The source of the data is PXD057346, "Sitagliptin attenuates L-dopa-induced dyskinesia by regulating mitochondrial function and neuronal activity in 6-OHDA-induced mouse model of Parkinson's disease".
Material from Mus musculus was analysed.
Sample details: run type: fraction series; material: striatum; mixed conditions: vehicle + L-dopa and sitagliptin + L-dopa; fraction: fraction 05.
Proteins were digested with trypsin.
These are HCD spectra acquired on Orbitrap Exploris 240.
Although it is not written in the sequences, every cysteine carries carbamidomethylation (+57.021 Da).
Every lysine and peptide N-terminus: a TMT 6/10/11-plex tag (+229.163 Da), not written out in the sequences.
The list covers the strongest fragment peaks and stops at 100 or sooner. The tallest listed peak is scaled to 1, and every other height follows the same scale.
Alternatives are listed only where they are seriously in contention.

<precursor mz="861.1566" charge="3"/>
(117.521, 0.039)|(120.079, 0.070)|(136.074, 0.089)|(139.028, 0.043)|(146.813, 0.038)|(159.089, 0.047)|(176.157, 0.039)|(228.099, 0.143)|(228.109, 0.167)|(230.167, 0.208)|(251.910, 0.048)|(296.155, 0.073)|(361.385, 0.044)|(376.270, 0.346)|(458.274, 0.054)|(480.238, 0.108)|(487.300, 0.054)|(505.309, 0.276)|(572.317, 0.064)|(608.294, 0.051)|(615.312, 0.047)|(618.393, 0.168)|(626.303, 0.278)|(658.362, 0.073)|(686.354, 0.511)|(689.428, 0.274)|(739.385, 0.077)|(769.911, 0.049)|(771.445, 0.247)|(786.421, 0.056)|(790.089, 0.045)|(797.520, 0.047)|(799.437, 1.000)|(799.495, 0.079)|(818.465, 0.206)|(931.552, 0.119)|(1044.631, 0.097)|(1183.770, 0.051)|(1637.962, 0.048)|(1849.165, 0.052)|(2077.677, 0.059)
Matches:
1) EVNNIPPTTTQILLEALEK (prob. 99%)
Modified residues: only the fixed ones
Formula: C110[13C]8H199N25[15N]2O36
Calculated mass: 2580.4780 Da
Error: -11.6 ppm
Matched intensity: 73%
Backbone bonds with an ion: 11 of 18
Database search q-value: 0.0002
Source protein: Receptor-type tyrosine-protein phosphatase S (Ptprs, B0V2N1)
Position in protein: 657-675
Neutral mass: 2580.448 Da
Stretches of unproven order: E1-V2, P6-I12
Annotated peaks:
230.17 → intact tag
296.16 → internal PPT
376.27 → y_1
458.27 → b_2
487.30 → y_2-H2O
505.31 → y_2
572.32 → b_3
618.39 → y_3
626.30 → internal PPTTTQ
658.36 → a_4
686.35 → b_4
689.43 → y_4
771.45 → a_5
799.44 → b_5
818.47 → y_5
931.55 → y_6
1044.63 → y_7